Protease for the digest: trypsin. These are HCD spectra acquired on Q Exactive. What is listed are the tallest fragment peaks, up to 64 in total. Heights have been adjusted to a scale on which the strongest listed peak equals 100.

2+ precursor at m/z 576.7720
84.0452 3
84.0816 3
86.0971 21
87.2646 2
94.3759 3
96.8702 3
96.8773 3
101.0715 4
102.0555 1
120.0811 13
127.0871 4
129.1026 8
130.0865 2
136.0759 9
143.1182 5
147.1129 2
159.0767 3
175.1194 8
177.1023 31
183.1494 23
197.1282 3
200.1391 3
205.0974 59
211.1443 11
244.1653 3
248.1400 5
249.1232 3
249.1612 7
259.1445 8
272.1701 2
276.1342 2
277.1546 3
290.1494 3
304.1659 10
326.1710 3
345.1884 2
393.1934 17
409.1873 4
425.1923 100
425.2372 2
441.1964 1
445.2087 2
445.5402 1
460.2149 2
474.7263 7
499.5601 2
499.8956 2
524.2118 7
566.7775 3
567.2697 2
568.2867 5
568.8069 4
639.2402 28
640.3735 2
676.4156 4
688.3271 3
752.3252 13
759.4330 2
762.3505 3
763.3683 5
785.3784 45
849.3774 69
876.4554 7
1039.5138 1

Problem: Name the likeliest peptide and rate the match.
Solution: GFVPIDDSM(ox)R, almost certain

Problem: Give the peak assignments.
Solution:
- y1, 175.1194
- y3, 409.1873
- y4, 524.2118
- y5, 639.2402
- y6, 752.3252
- y7, 849.3774
- y7++, 425.1923
- y8++, 474.7263
- b2, 205.0974
- b3, 304.1659
- y3-CH4SO, 345.1884
- y4-CH4SO, 460.2149
- y6-CH4SO, 688.3271
- y7-CH4SO, 785.3784
- y7-CH4SO++, 393.1934
- a2, 177.1023
- internal-PI-CO, 183.1494
- internal-VP, 197.1282
- internal-PI, 211.1443
- internal-PID, 326.1710
- internal-VPID, 425.2372
- internal-PIDD, 441.1964
- immonium L/I, 86.0971
- immonium F, 120.0811

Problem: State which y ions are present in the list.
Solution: y1, y3, y4, y5, y6, y7 and y8.

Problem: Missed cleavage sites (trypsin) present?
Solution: None.

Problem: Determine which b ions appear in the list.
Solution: b2 and b3.